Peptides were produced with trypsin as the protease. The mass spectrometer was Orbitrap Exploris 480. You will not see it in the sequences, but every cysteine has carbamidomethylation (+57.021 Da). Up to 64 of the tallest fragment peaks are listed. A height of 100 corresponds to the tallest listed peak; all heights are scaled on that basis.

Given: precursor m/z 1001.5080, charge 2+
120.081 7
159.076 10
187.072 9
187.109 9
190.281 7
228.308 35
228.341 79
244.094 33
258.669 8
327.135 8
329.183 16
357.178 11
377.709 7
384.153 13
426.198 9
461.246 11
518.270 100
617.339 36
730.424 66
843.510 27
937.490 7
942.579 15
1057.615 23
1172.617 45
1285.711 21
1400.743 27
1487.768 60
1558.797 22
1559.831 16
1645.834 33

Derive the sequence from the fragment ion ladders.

Converting the precursor at m/z 1001.5080 (2+) to neutral mass gives 2001.001 Da.

Stepping through the y ions from the C-terminus, beginning from water plus a proton (19.018):
y? 461.246: +442.228 = a gap, not read here
y? 518.270: +57.024 = G
y? 617.339: +99.069 = V
y? 730.424: +113.085 = L/I
y? 843.510: +113.086 = L/I
y? 942.579: +99.069 = V
y? 1057.615: +115.036 = D
y? 1285.711: +228.096 = a gap (could be D + L/I, or E + V, or M + P, or N + N, in either order)
y? 1400.743: +115.032 = D
y? 1487.768: +87.025 = S
y? 1558.797: +71.029 = A
y? 1645.834: +87.037 = S
Beyond the last y ion, up to the whole peptide (MH+): 356.17 = a gap, not read here

The b ions, taken from the N-terminus, build up from a proton (1.007):
b? 187.072: +186.065 = a gap (could be W, or A + D, or E + G, in either order)
b? 244.094: +57.022 = G
b? 357.178: +113.084 = L/I

Partial sequence: {186.065}GLSASD{228.096}DVLLVG{442.228}. Leu and Ile weigh the same, so both are written L.

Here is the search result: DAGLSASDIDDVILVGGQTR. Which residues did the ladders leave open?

DA accounts for the 186.065 gap (calc. 186.064).
ID accounts for the 228.096 gap (calc. 228.111).
GQTR accounts for the 442.228 gap (calc. 442.229).
Calculated mass 2001.001 Da; observed 2001.001 Da.

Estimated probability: 99%
Peak assignments: a2 (159.076), b2 (187.072), b3 (244.094), a4 (329.183), b4 (357.178), b5-H2O (426.198), y4 (461.246), y5 (518.270), y6 (617.339), y7 (730.424), y8 (843.510), y9 (942.579), y10 (1057.615), y11 (1172.617), y12 (1285.711), y13 (1400.743), y14 (1487.768), y15 (1558.797), y16 (1645.834)